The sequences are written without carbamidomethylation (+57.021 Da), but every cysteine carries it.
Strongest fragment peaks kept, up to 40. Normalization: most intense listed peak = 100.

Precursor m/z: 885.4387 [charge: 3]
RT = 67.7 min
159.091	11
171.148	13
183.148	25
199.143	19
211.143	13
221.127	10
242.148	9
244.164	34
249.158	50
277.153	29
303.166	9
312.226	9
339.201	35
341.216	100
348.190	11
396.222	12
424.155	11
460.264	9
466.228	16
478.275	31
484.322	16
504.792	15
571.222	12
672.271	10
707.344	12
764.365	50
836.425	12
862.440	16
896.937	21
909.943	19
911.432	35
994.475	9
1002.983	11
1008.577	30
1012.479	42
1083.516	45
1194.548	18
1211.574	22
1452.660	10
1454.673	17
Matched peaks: -
First choice: unidentified

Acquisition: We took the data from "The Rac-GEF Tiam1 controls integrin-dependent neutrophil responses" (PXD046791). Sample: Mus musculus. The sample: material: neutrophils; treatment: fMLP; bait GST-Rac1-G15A; extract: GST-Rac1-G15A pull-down, high-pH reversed-phase fractions. Proteolysis: trypsin. MS2 spectra: HCD, acquired on Orbitrap Fusion Lumos.